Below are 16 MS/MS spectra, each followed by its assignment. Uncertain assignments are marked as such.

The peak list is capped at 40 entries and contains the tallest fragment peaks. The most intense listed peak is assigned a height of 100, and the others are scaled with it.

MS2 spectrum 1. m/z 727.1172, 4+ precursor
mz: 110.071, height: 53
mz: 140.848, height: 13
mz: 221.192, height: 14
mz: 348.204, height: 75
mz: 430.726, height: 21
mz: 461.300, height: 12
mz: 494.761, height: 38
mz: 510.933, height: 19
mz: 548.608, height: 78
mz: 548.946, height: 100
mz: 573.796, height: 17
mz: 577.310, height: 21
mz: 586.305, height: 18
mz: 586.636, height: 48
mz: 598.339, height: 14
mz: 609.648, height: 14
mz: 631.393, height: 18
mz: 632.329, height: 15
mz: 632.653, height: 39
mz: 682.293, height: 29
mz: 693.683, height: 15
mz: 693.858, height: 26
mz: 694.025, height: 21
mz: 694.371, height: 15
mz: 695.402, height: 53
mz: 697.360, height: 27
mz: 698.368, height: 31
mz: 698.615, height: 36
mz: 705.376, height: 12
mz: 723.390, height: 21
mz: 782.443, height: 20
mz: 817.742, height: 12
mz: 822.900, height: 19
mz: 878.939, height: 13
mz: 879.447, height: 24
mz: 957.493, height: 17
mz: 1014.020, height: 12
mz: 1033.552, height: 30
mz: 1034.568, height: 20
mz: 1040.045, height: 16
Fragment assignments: 598.339 = y2 +K(+304.21)M(+15.99), 695.402 = y3 +P, 348.204 = y3^2, 782.443 = y4 +S, 723.390 = b4, 430.726 = b5^2 +H, 494.761 = b6^2 +Q, 573.796 = b8^2 +TG, 548.608 = b12^3, 878.939 = b13^2 +L, 586.305 = b13^3, 705.376 = b4-H2O, 110.071 = Imm-H, 548.946 = b12^3 iso1, 879.447 = b13^2 iso1
Matches: {"(+304.21)-FSPSHQTGVFHNLS(+79.97)SLSPK(+304.21)M(+15.99)": 0.35, "(+304.21)-FSPSHQTGVFHNLSS(+79.97)LSPK(+304.21)M(+15.99)": 0.35, "(+304.21)-FSPSHQTGVFHNLSSLS(+79.97)PK(+304.21)M(+15.99)": 0.15}
Too few site-determining ions to place the modification firmly.
Protein's organism: Phaeodactylum tricornutum

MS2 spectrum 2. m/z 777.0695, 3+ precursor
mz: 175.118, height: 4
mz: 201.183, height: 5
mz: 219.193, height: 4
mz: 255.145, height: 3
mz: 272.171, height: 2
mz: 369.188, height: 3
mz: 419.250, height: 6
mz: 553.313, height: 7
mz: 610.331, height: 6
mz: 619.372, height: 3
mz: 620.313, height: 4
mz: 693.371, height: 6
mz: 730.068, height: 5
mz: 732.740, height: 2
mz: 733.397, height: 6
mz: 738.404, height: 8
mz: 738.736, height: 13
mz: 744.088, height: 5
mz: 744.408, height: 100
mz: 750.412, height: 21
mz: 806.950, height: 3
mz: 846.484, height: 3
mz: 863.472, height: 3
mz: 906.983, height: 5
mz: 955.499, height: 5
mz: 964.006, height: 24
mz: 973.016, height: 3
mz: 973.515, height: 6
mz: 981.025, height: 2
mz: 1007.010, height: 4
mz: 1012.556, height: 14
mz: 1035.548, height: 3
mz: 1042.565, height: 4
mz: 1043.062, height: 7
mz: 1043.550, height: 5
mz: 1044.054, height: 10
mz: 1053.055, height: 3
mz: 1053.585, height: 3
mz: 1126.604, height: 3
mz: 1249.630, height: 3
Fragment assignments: 175.118 = y1 +R, 272.171 = y2 +P, 620.313 = y6, 733.397 = y7 +I, 846.484 = y8 +I, 419.250 = b1 +(+304.21)-N, 619.372 = b3 +SL, 553.313 = b7^2, 610.331 = b8^2 +N, 255.145 = y2-NH3, 369.188 = y4-NH3, 1012.556 = y10-H3PO4, 1126.604 = y11-H3PO4, 863.472 = y16-H3PO4^2, 906.983 = y17-H3PO4^2, 693.371 = b10-H3PO4^2, 744.408 = precursor-H3PO4^3
Matches: {"(+304.21)-NSLTTQRNPS(+79.97)IISFGGPR": 0.99}
Modifications: an iTRAQ 8-plex tag on the N-terminus and phosphorylation on S10
Protein's organism: Phaeodactylum tricornutum

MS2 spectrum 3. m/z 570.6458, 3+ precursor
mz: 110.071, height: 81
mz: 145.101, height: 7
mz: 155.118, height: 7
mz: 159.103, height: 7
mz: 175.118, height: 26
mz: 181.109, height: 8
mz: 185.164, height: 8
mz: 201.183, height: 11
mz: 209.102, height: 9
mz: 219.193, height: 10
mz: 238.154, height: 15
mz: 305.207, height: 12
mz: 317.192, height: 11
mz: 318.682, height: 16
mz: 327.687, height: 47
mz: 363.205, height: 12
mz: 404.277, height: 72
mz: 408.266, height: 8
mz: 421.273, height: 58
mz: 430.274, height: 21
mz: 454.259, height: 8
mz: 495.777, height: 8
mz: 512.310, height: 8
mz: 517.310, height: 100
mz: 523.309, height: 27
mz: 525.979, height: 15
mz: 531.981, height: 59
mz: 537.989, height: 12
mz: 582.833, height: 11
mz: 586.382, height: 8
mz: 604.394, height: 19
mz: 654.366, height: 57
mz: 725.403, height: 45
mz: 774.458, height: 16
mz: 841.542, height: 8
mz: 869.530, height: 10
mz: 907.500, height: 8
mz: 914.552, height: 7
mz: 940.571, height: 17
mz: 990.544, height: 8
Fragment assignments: 175.118 = y1 +R, 317.192 = y3 +AA, 430.274 = y4 +L, 517.310 = y5 +S, 654.366 = y6 +H, 327.687 = y6^2, 725.403 = y7 +A, 363.205 = y7^2, 404.277 = b1 +(+304.21)-V, 604.394 = b3 +IS, 318.682 = y6-H2O^2, 907.500 = y9-H3PO4, 454.259 = y9-H3PO4^2, 586.382 = b3-H2O, 774.458 = b5-H3PO4, 537.989 = precursor-H3PO4^3, 181.109 = AH-CO internal, 209.102 = AH internal, 110.071 = Imm-H
Matches: {"(+304.21)-VISTS(+79.97)IAHSLAAR": 0.90, "(+304.21)-VIST(+79.97)SIAHSLAAR": 0.05}
Too few site-determining ions to place the modification firmly.
Modifications: an iTRAQ 8-plex tag on the N-terminus and phosphorylation on S5
Protein's organism: Phaeodactylum tricornutum

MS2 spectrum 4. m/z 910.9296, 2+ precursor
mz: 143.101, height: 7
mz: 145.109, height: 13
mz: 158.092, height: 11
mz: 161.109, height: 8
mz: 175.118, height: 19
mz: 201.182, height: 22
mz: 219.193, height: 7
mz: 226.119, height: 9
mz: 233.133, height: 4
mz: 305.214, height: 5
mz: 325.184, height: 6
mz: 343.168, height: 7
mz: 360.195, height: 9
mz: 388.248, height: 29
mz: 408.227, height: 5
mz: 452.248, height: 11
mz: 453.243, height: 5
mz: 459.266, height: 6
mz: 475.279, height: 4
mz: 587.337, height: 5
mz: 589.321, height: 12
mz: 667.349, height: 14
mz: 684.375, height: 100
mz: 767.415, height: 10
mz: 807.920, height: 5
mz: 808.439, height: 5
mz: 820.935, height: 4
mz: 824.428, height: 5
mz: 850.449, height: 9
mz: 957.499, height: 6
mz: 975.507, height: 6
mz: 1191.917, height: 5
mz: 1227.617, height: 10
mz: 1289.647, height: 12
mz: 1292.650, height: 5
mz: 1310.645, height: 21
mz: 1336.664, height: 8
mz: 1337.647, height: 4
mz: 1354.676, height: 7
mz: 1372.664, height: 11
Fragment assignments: 175.118 = y1 +R, 360.195 = y3 +QG, 459.266 = y4 +V, 684.375 = y7 +PGA, 452.248 = b1 +(+304.21)-M(+15.99), 158.092 = y1-NH3, 343.168 = y3-NH3, 667.349 = y7-NH3, 767.415 = y8-H3PO4, 475.279 = b2-CH4SO, 589.321 = b3-CH4SO, 226.119 = PGA internal, 325.184 = PGAV internal, 453.243 = PGAVQ internal, 305.214 = cleaved tag
Matches: {"(+304.21)-M(+15.99)SNTTTT(+79.97)PGAVQGR": 0.85, "(+304.21)-M(+15.99)S(+79.97)NTTTTPGAVQGR": 0.05}
Too few site-determining ions to place the modification firmly.
Modifications: an iTRAQ 8-plex tag on the N-terminus, oxidation on M1 and phosphorylation on T7
Protein's organism: Phaeodactylum tricornutum

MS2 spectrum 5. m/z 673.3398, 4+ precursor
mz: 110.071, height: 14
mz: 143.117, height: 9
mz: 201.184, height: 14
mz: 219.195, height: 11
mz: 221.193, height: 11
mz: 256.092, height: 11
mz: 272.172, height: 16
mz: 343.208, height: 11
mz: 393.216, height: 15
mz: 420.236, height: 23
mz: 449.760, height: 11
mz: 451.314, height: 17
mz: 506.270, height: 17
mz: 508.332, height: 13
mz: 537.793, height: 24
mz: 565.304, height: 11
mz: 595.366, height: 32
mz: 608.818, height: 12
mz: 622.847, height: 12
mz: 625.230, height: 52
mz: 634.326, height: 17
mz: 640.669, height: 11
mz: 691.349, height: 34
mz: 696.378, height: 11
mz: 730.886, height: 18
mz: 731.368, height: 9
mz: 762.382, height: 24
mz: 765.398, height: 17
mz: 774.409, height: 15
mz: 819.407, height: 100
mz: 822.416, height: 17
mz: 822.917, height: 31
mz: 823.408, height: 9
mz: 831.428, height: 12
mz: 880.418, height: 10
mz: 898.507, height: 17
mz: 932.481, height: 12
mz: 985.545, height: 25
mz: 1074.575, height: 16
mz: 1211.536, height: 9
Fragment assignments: 451.314 = y1 +K(+304.21), 508.332 = y2 +G, 595.366 = y3 +S, 1074.575 = y7, 537.793 = y7^2, 622.847 = y9^2 +AV, 696.378 = y10^2 +F, 880.418 = y13^2 +NSS(+79.97), 420.236 = b1 +(+304.21)-D, 730.886 = y11-H3PO4^2, 774.409 = y12-H3PO4^2, 831.428 = y13-H3PO4^2, 110.071 = Imm-H
Matches: {"(+304.21)-DVNGAGINSS(+79.97)FAVHQDVSGK(+304.21)": 0.75, "(+304.21)-DVNGAGINS(+79.97)SFAVHQDVSGK(+304.21)": 0.20}
Too few site-determining ions to place the modification firmly.

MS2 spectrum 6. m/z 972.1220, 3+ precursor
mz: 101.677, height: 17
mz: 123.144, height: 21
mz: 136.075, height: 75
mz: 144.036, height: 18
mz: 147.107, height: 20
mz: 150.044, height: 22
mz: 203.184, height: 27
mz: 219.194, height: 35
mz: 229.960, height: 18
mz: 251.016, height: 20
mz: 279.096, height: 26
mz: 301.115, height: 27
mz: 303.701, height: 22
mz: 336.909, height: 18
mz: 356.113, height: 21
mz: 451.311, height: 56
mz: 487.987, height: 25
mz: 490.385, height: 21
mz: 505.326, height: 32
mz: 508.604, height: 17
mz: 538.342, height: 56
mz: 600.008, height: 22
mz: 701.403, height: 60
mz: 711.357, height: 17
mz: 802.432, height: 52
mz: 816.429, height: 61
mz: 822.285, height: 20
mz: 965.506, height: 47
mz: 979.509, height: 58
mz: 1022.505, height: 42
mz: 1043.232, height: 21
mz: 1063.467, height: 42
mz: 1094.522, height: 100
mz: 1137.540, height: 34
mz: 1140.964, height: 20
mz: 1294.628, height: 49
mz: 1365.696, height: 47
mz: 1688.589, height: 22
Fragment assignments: 451.311 = y1 +K(+304.21), 538.342 = y2 +S, 701.403 = y3 +Y, 816.429 = y4 +D, 979.509 = y5 +Y, 1094.522 = y6 +D, 1294.628 = y8 +TV, 1365.696 = y9 +A, 505.326 = b2 +(+304.21)-TV, 1063.467 = b8, 802.432 = b7-H3PO4, 965.506 = b8-H3PO4, 1022.505 = b9-H3PO4, 1137.540 = b10-H3PO4, 279.096 = DY internal, 136.075 = Imm-Y
Matches: {"(+304.21)-TVGS(+79.97)GGGYGDQSVATVDYDYSK(+304.21)": 0.95}
Modifications: an iTRAQ 8-plex tag on the N-terminus, phosphorylation on S4 and an iTRAQ 8-plex tag on K22
Protein's organism: Phaeodactylum tricornutum

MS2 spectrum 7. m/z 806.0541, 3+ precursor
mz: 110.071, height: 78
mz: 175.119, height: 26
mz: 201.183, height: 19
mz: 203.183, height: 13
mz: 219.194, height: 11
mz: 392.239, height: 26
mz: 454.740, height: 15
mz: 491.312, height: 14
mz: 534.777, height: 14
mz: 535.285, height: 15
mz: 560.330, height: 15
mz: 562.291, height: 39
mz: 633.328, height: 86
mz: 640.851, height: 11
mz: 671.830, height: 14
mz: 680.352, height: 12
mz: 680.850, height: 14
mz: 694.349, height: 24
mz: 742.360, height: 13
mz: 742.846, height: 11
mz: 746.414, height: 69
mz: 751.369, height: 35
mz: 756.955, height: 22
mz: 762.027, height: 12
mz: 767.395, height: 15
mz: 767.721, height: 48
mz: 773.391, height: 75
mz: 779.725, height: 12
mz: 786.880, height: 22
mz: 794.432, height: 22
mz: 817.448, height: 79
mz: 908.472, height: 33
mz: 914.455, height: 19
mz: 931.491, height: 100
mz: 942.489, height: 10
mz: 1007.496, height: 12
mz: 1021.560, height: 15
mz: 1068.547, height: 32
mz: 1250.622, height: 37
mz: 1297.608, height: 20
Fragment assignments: 175.119 = y1 +R, 562.291 = y5, 633.328 = y6 +A, 746.414 = y7 +L, 817.448 = y8 +A, 931.491 = y9 +N, 1068.547 = y10 +H, 534.777 = y10^2, 1297.608 = y12 +ND, 392.239 = b1 +(+304.21)-S, 491.312 = b2 +V, 914.455 = y9-NH3, 560.330 = b3-H3PO4, 794.432 = b5-H3PO4, 908.472 = b6-H3PO4, 1021.560 = b7-H3PO4, 1250.622 = b9-H3PO4, 694.349 = b10-H3PO4^2, 751.369 = b11-H3PO4^2, 786.880 = b12-H3PO4^2, 773.391 = precursor-H3PO4^3, 110.071 = Imm-H
Matches: {"(+304.21)-SVS(+79.97)SFNLNDHNALATAQSR": 0.75, "(+304.21)-SVSS(+79.97)FNLNDHNALATAQSR": 0.20}
Too few site-determining ions to place the modification firmly.
Protein's organism: Phaeodactylum tricornutum

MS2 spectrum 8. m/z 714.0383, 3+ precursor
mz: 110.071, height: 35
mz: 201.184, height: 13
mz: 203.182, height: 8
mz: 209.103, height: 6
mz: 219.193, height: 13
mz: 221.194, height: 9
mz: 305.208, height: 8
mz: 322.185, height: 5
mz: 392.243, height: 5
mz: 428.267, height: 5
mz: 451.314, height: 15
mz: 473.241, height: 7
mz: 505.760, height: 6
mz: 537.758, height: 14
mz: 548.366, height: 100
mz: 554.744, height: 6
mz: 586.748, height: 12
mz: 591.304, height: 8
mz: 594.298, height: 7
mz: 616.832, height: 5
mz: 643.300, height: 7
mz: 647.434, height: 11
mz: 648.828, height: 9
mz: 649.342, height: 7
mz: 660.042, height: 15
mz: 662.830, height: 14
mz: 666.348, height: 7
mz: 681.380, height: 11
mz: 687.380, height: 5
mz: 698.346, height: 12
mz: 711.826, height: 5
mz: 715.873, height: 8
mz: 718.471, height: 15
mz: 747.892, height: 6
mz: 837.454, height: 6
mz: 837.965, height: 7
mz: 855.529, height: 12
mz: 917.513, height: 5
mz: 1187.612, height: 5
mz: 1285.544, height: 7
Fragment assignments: 451.314 = y1 +K(+304.21), 548.366 = y2 +P, 647.434 = y3 +V, 718.471 = y4 +A, 855.529 = y5 +H, 428.267 = y5^2, 392.243 = b1 +(+304.21)-S, 586.748 = b7^2, 473.241 = b6-H3PO4^2, 537.758 = b7-H3PO4^2, 594.298 = b8-H3PO4^2, 662.830 = b9-H3PO4^2, 698.346 = b10-H3PO4^2, 681.380 = precursor-H3PO4^3, 209.103 = HA internal, 322.185 = LHA internal, 110.071 = Imm-H, 305.208 = cleaved tag
Matches: {"(+304.21)-SM(+15.99)SS(+79.97)LHELHAVPK(+304.21)": 0.50, "(+304.21)-SM(+15.99)S(+79.97)SLHELHAVPK(+304.21)": 0.45}
Too few site-determining ions to place the modification firmly.
Protein's organism: Phaeodactylum tricornutum

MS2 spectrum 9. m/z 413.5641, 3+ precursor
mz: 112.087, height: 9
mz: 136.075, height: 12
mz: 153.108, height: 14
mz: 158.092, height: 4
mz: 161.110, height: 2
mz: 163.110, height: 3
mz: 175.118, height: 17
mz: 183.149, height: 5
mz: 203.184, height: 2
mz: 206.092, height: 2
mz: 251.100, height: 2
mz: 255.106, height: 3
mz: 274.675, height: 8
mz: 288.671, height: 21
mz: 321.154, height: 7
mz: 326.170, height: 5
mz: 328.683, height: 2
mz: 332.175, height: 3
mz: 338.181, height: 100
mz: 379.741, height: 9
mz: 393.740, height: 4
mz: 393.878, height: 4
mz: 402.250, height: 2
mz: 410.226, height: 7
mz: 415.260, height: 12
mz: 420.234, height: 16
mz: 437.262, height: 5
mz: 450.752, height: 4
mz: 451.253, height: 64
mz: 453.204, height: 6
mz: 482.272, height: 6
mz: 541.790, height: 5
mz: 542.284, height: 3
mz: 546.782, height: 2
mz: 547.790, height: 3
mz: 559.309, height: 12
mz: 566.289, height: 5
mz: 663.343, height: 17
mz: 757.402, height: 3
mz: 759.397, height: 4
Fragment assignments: 175.118 = y1 +R, 338.181 = y2 +Y, 453.204 = y3 +D, 566.289 = y4 +I, 663.343 = y5 +P, 332.175 = y5^2, 410.226 = y6^2 +R, 420.234 = b1 +(+304.21)-D, 288.671 = b2^2 +R, 393.740 = b4^2 +PI, 451.253 = b5^2 +D, 158.092 = y1-NH3, 321.154 = y2-NH3, 559.309 = b2-NH3, 328.683 = b3-NH3^2, 326.170 = PID internal, 482.272 = RPID internal, 112.087 = Imm-R-NH3, 136.075 = Imm-Y
Matches: {"(+304.21)-DRPIDYR": 0.99}
Modifications: an iTRAQ 8-plex tag on the N-terminus
Protein's organism: Phaeodactylum tricornutum

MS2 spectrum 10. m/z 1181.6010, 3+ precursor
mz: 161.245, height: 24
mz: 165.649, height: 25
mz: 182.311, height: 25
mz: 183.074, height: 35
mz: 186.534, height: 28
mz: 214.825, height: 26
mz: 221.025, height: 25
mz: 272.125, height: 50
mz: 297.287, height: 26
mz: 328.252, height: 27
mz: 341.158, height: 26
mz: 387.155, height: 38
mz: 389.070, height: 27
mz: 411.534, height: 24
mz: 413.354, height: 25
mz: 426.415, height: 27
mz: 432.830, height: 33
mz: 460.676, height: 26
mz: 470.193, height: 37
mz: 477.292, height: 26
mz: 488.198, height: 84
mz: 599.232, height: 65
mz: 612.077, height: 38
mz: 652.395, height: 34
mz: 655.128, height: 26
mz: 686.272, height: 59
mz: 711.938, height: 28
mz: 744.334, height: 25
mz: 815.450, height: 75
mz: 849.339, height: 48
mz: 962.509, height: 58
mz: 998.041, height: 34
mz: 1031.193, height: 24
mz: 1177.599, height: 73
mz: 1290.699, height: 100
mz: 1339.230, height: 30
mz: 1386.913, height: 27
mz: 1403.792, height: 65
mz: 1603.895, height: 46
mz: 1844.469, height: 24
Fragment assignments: 652.395 = y3 +SNK(+304.21), 815.450 = y4 +Y, 962.509 = y5 +F, 1177.599 = y7 +NT, 1290.699 = y8 +I, 1403.792 = y9 +I, 1603.895 = y11 +SL, 272.125 = b3 +(+42.01)-SAA, 387.155 = b4 +D, 488.198 = b5 +T, 183.074 = b2-H2O, 470.193 = b5-H2O, 599.232 = b6-H2O, 686.272 = b7-H2O, 849.339 = b8-H2O
Matches: {"(+42.01)-SAADTESYAFSADINQLLSLIINTFYSNK(+304.21)": 0.90}
Modifications: acetylation on the N-terminus and an iTRAQ 8-plex tag on K29
Protein's organism: Phaeodactylum tricornutum

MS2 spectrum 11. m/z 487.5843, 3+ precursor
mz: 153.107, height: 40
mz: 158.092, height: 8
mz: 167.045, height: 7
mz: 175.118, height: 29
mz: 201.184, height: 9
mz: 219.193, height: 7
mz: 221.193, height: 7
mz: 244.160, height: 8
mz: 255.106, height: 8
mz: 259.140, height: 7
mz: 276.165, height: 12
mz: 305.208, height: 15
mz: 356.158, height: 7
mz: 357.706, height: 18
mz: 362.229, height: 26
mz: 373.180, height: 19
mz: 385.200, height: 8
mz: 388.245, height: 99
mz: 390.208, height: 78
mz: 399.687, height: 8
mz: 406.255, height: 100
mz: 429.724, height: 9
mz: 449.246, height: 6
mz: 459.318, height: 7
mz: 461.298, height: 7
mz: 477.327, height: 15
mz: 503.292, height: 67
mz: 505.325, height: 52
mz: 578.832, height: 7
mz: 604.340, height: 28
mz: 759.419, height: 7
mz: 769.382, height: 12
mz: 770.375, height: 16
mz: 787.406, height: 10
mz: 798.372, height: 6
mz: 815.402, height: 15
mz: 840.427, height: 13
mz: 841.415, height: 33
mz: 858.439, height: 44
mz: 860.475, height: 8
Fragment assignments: 175.118 = y1 +R, 276.165 = y2 +T, 390.208 = y3 +N, 503.292 = y4 +L, 604.340 = y5 +T, 406.255 = b1 +(+304.21)-T, 505.325 = b2 +V, 158.092 = y1-NH3, 259.140 = y2-NH3, 373.180 = y3-NH3, 787.406 = y7-H3PO4, 858.439 = y8-H3PO4, 429.724 = y8-H3PO4^2, 759.419 = b5-H3PO4, 860.475 = b6-H3PO4, 477.327 = a2
Matches: {"(+304.21)-TVAS(+79.97)NTLNTR": 0.98}
Modifications: an iTRAQ 8-plex tag on the N-terminus and phosphorylation on S4
Protein's organism: Phaeodactylum tricornutum

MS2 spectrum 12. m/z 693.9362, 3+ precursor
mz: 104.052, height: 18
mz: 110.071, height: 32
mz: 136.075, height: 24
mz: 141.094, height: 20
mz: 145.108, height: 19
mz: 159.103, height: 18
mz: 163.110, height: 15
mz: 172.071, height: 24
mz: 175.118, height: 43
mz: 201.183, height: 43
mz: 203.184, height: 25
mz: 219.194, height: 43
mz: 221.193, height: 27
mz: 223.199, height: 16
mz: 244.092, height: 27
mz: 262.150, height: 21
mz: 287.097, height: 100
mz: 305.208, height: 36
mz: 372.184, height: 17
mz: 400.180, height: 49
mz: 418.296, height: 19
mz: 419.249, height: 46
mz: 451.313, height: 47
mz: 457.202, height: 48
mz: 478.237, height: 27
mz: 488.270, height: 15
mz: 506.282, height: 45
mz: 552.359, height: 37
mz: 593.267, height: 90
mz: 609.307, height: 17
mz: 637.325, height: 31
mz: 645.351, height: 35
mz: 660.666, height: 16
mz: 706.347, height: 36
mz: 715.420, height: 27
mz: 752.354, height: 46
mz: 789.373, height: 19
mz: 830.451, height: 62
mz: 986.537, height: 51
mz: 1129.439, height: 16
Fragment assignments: 175.118 = y1 +R, 262.150 = y2 +S, 419.249 = b1 +(+304.21)-N, 506.282 = b2 +S, 637.325 = b3 +M, 752.354 = b4 +D, 1129.439 = b7 +M(+15.99)DD, 478.237 = y4-H3PO4, 593.267 = y5-H3PO4, 706.347 = y6-H3PO4, 488.270 = b2-H2O, 104.052 = Imm-M
Matches: {"(+304.21)-NSMDM(+15.99)DDM(+15.99)LDS(+79.97)FSR": 0.90, "(+304.21)-NSMDM(+15.99)DDM(+15.99)LDSFS(+79.97)R": 0.05}
Too few site-determining ions to place the modification firmly.
Modifications: an iTRAQ 8-plex tag on the N-terminus, oxidation on M5, oxidation on M8 and phosphorylation on S11
Protein's organism: Phaeodactylum tricornutum

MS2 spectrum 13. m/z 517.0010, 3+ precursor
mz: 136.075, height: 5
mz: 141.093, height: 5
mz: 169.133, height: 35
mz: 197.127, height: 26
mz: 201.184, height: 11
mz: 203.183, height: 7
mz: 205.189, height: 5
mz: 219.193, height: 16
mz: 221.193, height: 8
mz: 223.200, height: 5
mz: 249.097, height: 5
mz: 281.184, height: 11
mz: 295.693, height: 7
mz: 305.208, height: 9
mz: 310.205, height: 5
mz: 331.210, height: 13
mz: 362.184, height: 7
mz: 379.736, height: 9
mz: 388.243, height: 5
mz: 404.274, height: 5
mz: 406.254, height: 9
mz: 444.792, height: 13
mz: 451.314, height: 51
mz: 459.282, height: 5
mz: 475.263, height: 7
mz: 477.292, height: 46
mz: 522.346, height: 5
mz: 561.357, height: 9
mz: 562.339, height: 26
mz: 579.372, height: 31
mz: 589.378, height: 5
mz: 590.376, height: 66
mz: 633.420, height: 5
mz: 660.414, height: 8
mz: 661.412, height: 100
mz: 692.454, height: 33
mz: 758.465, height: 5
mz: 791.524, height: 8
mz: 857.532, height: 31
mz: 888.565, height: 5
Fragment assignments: 451.314 = y1 +K(+304.21), 579.372 = y2 +Q, 692.454 = y3 +I, 791.524 = y4 +V, 444.792 = y5^2 +P, 406.254 = b1 +(+304.21)-T, 477.292 = b2 +A, 590.376 = b3 +L, 661.412 = b4 +A, 758.465 = b5 +P, 857.532 = b6 +V, 561.357 = y2-H2O, 562.339 = y2-NH3, 459.282 = b2-H2O, 633.420 = a4, 169.133 = PV-CO internal, 197.127 = PV internal, 305.208 = cleaved tag
Matches: {"(+304.21)-TALAPVIQK(+304.21)": 0.99}
Modifications: an iTRAQ 8-plex tag on the N-terminus and an iTRAQ 8-plex tag on K9
Protein's organism: Phaeodactylum tricornutum

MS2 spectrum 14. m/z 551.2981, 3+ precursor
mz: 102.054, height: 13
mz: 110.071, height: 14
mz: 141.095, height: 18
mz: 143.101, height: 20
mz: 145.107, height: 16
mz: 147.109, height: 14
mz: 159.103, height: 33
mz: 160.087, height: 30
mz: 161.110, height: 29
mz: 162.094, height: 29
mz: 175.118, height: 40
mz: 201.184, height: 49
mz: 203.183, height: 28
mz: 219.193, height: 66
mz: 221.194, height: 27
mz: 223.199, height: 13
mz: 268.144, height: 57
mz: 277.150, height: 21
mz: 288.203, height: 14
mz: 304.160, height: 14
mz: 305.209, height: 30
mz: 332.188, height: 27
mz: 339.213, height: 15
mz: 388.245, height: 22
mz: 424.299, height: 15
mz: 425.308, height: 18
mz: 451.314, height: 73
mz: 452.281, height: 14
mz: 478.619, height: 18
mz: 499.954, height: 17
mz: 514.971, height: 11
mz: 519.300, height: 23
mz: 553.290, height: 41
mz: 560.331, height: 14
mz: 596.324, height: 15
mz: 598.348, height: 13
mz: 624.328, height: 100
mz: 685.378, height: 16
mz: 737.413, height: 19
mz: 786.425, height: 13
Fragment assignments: 451.314 = y1 +K(+304.21), 598.348 = y2 +M(+15.99), 685.378 = y3 +S, 786.425 = y4 +T, 553.290 = b2 +(+304.21)-TM(+15.99), 624.328 = b3 +A, 737.413 = b4 +I, 560.331 = b3-CH4SO, 102.054 = Imm-E, 305.209 = cleaved tag
Matches: {"(+304.21)-TM(+15.99)AIETSM(+15.99)K(+304.21)": 0.99}
Modifications: an iTRAQ 8-plex tag on the N-terminus, oxidation on M2, oxidation on M8 and an iTRAQ 8-plex tag on K9
Protein's organism: Phaeodactylum tricornutum

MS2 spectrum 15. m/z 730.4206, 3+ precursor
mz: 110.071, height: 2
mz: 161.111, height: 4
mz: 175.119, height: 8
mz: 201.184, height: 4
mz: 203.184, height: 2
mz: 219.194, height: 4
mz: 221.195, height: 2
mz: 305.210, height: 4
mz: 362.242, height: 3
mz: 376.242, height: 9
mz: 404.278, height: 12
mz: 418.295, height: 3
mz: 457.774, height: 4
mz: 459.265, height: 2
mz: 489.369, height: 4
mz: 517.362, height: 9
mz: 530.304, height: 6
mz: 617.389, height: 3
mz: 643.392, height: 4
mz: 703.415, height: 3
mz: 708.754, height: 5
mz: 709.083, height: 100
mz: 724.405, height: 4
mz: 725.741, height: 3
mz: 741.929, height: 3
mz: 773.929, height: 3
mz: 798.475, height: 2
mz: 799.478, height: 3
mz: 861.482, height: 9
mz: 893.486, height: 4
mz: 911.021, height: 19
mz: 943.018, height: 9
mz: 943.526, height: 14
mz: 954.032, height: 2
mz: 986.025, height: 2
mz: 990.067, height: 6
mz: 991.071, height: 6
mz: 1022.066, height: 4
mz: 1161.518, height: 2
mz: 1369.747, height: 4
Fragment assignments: 175.119 = y1 +R, 459.265 = y5, 530.304 = y6 +A, 643.392 = y7 +I, 799.478 = y9 +GV, 943.526 = y11 +GS, 1369.747 = y15, 893.486 = y18^2 +IM(+15.99)R, 404.278 = b1 +(+304.21)-V, 517.362 = b2 +I, 724.405 = b11^2, 773.929 = b12^2 +V, 861.482 = y18-CH4SO^2, 489.369 = a2, 709.083 = precursor-CH4SO^3, 305.210 = cleaved tag
Matches: {"(+304.21)-VIM(+15.99)RPSIEGSGVIAGGAVR": 0.99}
Modifications: an iTRAQ 8-plex tag on the N-terminus and oxidation on M3
Protein's organism: Phaeodactylum tricornutum

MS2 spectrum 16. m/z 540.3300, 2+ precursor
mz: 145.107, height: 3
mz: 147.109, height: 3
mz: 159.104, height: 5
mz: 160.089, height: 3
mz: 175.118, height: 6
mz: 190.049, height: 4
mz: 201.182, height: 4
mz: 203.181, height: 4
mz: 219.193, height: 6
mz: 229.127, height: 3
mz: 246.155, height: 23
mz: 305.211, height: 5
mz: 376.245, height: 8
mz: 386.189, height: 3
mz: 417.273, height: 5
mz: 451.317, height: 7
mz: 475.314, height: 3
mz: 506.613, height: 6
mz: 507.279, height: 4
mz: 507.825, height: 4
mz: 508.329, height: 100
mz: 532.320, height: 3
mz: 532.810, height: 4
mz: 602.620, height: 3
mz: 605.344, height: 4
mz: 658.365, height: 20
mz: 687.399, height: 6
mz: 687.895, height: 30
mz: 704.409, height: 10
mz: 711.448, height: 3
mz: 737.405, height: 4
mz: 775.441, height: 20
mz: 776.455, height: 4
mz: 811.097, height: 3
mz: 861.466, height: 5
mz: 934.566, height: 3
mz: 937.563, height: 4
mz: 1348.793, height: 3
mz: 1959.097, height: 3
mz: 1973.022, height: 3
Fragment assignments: 175.118 = y1 +R, 246.155 = y2 +A, 605.344 = y5 +LVM(+15.99), 704.409 = y6 +V, 376.245 = b1 +(+304.21)-A, 475.314 = b2 +V, 229.127 = y2-NH3, 508.329 = precursor-CH4SO^2, 305.211 = cleaved tag
Matches: {"(+304.21)-AVLVM(+15.99)AR": 0.95}
Modifications: an iTRAQ 8-plex tag on the N-terminus and oxidation on M5
Protein's organism: Phaeodactylum tricornutum

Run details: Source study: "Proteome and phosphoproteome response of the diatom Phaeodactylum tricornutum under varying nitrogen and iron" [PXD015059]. This one is from Phaeodactylum tricornutum. Digest: trypsin. Instrument | LTQ Orbitrap Velos.